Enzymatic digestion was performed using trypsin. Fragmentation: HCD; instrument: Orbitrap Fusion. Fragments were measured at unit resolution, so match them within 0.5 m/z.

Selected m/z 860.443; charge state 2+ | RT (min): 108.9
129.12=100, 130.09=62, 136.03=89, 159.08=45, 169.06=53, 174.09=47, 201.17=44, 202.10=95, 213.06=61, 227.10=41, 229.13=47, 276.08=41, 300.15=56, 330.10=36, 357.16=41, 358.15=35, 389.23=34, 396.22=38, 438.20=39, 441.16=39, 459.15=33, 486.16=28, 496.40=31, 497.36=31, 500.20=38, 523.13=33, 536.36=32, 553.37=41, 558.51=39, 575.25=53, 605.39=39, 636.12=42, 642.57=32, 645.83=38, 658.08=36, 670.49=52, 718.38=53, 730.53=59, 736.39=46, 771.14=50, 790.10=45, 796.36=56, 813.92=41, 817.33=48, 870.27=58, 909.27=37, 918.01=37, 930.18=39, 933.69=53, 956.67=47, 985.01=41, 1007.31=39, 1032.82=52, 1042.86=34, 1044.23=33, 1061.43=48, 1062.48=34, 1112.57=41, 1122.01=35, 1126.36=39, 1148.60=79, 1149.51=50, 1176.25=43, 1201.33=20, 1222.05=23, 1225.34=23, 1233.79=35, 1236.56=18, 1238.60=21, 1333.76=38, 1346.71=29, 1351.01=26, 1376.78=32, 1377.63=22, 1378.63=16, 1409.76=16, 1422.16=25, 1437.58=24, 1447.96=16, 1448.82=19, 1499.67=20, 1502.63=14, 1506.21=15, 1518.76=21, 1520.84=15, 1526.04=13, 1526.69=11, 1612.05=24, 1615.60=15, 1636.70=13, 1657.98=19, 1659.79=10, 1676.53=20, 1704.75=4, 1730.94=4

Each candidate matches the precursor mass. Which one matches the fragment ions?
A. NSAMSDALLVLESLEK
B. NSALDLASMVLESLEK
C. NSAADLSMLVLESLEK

NSAADLSMLVLESLEK, listed as C. b and y ions matched to peaks: 10 for A, 9 for B and 15 for C.

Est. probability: 0.99
Interpreted peaks:
* 129.12 = y1-18
* 174.09 = a2
* 202.10 = b2
* 276.08 = y2
* 389.23 = y3
* 441.16 = b5-18
* 459.15 = b5
* 605.39 = y5
* 718.38 = y6
* 817.33 = y7
* 1061.43 = y9
* 1062.48 = y9 isotope
* 1148.60 = y10
* 1149.51 = y10 isotope
* 1376.78 = y12
* 1377.63 = y12 isotope
* 1518.76 = y14